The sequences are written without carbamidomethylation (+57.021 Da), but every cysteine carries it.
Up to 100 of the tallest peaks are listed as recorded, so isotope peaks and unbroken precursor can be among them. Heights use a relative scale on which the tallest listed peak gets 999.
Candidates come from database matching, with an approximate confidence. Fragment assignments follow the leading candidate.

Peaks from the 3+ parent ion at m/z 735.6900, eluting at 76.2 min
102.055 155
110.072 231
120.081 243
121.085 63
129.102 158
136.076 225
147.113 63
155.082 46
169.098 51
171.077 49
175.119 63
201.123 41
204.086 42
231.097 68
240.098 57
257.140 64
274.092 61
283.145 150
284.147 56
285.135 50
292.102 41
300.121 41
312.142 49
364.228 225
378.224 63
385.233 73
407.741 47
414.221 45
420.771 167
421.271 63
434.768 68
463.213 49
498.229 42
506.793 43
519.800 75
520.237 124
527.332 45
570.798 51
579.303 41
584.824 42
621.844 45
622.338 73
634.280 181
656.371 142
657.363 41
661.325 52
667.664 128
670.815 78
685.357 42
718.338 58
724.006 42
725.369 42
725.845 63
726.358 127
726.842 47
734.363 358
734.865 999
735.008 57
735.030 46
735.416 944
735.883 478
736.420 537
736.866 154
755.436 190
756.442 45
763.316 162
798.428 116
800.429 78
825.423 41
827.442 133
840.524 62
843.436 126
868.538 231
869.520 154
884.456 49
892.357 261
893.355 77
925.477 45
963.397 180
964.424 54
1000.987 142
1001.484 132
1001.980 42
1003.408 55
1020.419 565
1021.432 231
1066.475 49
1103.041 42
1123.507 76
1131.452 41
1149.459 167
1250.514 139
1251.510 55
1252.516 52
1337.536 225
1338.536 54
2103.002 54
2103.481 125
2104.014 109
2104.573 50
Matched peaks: y_10 at 1020.419, y_8 at 892.357, b_7 at 868.538, y_13 at 1337.536, b_6 at 755.436, y_6 at 634.280, y_9 at 963.397, y_11 at 1149.459, y_7 at 763.316, y_1-H2O at 129.102, immonium E at 102.055, b_5 at 656.371, y_12 at 1250.514, b_15 2+ at 843.436, y_5 at 520.237, y_8 isotope at 893.355, b_9-H2O 2+ at 519.800, b_7 2+ at 434.768, y_1 at 147.113, b_6 2+ at 378.224, a_7 at 840.524, y_10-NH3 at 1003.408, y_12 isotope at 1251.510, y_13 isotope at 1338.536, y_12 2nd isotope at 1252.516, y_4 at 463.213, b_4 at 527.332, b_6 isotope at 756.442, b_11 2+ at 621.844, b_10-NH3 2+ at 584.824, p 2+ at 1103.041, y_11-H2O at 1131.452, b_12 2+ at 657.363
Peptide call: RKLEEVLSTEGAEENGNSDK - very high, 99%
Modified residues: none
Mass error: -3.4 ppm
Source protein: Protein phosphatase 1G (PPM1G, O15355)
Position in protein: 520-539
Protein's organism: Homo sapiens
Precursor neutral mass: 2204.048 Da

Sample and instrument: The sample was sourced from Homo sapiens. The sample: material: cells; extract: HLA class I bound peptides (immunoprecipitation); fraction: SCX fraction 2. Fragmentation technique: HCD.